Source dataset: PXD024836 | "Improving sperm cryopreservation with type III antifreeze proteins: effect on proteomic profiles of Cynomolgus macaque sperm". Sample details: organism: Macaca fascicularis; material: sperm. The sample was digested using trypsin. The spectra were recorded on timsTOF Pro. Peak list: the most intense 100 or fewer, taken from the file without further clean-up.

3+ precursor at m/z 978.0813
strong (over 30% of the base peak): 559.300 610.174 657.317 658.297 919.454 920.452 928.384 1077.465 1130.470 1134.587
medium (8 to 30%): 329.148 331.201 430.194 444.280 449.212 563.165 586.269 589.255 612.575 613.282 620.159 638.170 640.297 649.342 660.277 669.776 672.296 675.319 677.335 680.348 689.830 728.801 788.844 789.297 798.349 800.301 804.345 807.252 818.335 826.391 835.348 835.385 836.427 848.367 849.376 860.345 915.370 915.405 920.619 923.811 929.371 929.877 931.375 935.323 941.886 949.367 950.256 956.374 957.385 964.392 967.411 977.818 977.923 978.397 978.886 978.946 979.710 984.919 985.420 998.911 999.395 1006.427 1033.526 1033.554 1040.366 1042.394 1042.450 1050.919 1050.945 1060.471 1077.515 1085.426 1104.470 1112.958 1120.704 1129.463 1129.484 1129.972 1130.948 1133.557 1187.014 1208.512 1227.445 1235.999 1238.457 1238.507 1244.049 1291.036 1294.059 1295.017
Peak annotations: 331.201 [y3], 444.280 [y4], 559.300 [y5], 919.454 [y8], 1133.557 [y10], 848.367 [y15²⁺], 928.384 [y16²⁺], 984.919 [y17²⁺], 1129.484 [y19²⁺], 675.319 [b7], 835.348 [b8], 964.392 [b9], 1077.465 [b10], 788.844 [y14-H2O²⁺], 329.148 [b4-H2O], 430.194 [b5-H2O], 657.317 [b7-H2O], 658.297 [b7-NH3], 818.335 [b8-NH3], 1060.471 [b10-NH3], 920.452 [y8 isotope], 985.420 [y17²⁺ isotope]
Best hit: ASTSTNIC(+57.02)ELC(+57.02)TC(+57.02)GDETLSC(+57.02)IDLSPK
Probability: 0.90
Theoretical neutral mass: 2931.2606 Da
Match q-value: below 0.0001
Measured neutral mass: 2931.222 Da
Residues whose order the peaks leave open: A1-I7, T12-E16, T17-L18, S19-I21, S24-K26